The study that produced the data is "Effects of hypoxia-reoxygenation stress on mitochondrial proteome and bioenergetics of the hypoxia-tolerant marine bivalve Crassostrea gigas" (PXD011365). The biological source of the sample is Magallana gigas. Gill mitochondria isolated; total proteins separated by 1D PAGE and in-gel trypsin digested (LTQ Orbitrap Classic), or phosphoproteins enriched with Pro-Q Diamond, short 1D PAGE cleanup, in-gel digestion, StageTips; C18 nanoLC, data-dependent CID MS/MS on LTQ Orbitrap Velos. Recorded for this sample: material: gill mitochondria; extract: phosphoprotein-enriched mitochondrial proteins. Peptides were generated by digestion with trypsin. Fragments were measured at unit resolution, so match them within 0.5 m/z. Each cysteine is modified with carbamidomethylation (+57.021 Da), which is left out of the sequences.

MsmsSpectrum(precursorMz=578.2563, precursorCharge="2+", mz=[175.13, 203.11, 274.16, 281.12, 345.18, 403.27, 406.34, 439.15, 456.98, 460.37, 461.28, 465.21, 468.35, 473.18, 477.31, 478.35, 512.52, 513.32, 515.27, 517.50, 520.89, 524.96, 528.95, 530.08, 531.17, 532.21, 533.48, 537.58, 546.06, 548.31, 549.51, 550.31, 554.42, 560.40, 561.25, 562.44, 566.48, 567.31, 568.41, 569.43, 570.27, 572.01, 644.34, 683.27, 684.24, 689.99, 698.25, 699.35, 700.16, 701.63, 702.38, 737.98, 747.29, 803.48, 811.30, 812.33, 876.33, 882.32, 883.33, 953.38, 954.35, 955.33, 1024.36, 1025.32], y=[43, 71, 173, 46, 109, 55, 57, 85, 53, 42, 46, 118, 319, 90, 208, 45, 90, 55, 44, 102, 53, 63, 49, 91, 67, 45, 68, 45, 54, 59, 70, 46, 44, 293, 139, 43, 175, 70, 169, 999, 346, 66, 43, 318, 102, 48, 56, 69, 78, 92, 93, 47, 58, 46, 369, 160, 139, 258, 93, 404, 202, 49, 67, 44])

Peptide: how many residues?
Length: 10 residues.

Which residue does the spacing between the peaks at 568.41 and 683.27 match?
The gap is 114.86, which matches aspartate (D), residue mass 115.03.

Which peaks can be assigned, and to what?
[(439.15, "y3"), (568.41, "y4"), (683.27, "y5"), (811.30, "y6"), (406.34, "y6 2+"), (882.32, "y7"), (953.38, "y8"), (477.31, "y8 2+"), (1024.36, "y9"), (203.11, "b2"), (274.16, "b3"), (345.18, "b4"), (473.18, "b5"), (468.35, "y8-H2O 2+"), (699.35, "b7-H2O"), (700.16, "b7-NH3"), (569.43, "prec-H2O 2+"), (684.24, "y5 iso1"), (812.33, "y6 iso1"), (883.33, "y7 iso1"), (954.35, "y8 iso1"), (1025.32, "y9 iso1")]

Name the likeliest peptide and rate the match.
MAAAQDETYR [0.99]

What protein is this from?
Spectrin beta chain (CGI_10013845, K1QFR9), residues 1290 to 1299 (not unique: other genes encoding it, 1).